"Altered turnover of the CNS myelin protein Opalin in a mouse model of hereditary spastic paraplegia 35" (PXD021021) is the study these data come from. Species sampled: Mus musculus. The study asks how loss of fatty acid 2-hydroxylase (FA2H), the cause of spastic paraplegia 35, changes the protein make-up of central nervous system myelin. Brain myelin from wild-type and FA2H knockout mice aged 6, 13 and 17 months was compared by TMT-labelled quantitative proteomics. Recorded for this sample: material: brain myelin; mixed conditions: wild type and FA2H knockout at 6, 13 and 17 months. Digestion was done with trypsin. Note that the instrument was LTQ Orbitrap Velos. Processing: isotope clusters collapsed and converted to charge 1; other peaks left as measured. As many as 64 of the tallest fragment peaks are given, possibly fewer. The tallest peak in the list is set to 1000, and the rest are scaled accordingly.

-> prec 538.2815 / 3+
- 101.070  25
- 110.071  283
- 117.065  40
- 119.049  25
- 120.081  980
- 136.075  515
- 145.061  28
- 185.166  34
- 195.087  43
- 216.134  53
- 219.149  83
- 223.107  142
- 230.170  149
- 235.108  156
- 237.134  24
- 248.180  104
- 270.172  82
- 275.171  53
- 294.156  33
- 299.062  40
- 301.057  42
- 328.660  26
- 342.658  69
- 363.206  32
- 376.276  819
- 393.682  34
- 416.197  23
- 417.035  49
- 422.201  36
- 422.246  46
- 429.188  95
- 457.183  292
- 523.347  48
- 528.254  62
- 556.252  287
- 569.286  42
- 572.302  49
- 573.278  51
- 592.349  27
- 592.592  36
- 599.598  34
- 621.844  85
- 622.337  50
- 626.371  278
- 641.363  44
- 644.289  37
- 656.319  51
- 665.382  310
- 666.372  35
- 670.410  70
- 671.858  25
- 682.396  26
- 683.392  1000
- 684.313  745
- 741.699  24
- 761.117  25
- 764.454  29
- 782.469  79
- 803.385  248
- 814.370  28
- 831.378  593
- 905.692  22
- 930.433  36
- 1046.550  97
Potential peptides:
  DFGHVQFVGSYK(tmt) (0.99)
Molecular formula: C73[13C]4H110N17[15N]O20
Matched intensity: 81%
Bonds covered: 8 of 11
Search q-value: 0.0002
Protein's organism: Mus musculus
Order taken from the database: D1-H4
Annotated peaks: Q immonium (101.070), H immonium (110.071), internal-GS-28 (117.065), F immonium (120.081), Y immonium (136.075), internal-GS (145.061), internal-GH (195.087), whole tag (230.170), a2 (235.108), internal-HV (237.134), y2^2+ (270.172), internal-GHV (294.156), b6^2+ (342.658), y1 (376.276), b7^2+ (416.197), a4 (429.188), b4 (457.183), a5 (528.254), b5 (556.252), y3 (626.371), a6 (656.319), y4-18 (665.382), y4-17 (666.372), y4 (683.392), b6 (684.313), y5-18 (764.454), a7 (803.385), b7 (831.378)